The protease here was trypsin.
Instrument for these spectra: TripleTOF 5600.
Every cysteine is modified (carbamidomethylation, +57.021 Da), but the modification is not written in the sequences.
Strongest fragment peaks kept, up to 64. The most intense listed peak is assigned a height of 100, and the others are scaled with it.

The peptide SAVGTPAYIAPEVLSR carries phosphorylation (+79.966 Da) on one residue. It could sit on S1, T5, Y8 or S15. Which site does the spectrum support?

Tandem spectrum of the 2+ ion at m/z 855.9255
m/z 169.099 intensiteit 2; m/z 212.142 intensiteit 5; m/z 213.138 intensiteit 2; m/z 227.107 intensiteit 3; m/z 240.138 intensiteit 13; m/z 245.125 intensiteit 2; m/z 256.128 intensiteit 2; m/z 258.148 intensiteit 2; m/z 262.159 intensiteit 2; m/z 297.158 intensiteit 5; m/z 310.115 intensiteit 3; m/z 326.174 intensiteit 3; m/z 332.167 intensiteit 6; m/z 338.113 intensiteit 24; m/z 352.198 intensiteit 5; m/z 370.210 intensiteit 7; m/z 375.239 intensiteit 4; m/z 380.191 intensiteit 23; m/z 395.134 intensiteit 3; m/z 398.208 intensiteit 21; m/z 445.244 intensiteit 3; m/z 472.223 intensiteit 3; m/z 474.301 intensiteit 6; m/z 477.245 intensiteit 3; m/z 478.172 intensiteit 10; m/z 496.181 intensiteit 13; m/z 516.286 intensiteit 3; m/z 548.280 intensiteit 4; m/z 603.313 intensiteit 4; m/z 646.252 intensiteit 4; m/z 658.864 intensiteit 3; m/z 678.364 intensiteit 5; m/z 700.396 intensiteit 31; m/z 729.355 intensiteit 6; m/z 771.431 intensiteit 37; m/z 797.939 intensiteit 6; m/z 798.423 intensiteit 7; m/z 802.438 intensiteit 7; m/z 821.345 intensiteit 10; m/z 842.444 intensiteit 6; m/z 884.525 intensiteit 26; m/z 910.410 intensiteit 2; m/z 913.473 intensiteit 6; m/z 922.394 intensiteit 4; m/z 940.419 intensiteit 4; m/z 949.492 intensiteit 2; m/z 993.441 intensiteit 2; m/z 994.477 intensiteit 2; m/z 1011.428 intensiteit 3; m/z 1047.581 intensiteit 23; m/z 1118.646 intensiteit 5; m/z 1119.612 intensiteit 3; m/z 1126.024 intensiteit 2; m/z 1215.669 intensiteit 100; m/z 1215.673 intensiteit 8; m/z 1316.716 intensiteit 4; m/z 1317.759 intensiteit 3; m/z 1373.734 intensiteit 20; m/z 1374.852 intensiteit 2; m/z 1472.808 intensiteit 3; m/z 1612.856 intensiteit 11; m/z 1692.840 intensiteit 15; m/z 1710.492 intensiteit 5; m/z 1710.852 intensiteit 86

S(+79.97)AVGTPAYIAPEVLSR, with S1 as the site. The observation of b3 at 338.113, y12 at 1316.716 and y13 at 1373.734 is consistent with S1 and inconsistent with T5. The modification must be on S1, not on Y8, to fit b3 at 338.113, y9 at 1047.581 and y13 at 1373.734. y6 at 700.396, y7 at 771.431 and y8 at 884.525 will fit S1 but will not fit S15.

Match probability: 99%
Peak identities: 1710.852 [precursor]; 771.431 [y7]; 700.396 [y6]; 884.525 [y8]; 338.113 [b3]; 1047.581 [y9]; 398.208 [b5-H3PO4]; 1373.734 [y13]; 240.138 [b3-H3PO4]; 496.181 [b5]; 478.172 [b5-H2O]; 1215.673 [y11]; 913.473 [b10-H3PO4]; 842.444 [b9-H3PO4]; 474.301 [y4]; 729.355 [b8-H3PO4]; 297.158 [b4-H3PO4]; 678.364 [y13-H2O++]; 1316.716 [y12]; 940.419 [b9]; 922.394 [b9-H2O]; 646.252 [b7-H2O]; 375.239 [y3]; 1472.808 [y14]; 516.286 [PAYIA internal]; 445.244 [PAYI internal]; 395.134 [b4]; 310.115 [a3]; 658.864 [y12++]; 993.441 [b10-H2O]; 245.125 [y2-NH3]; 256.128 [GTP internal]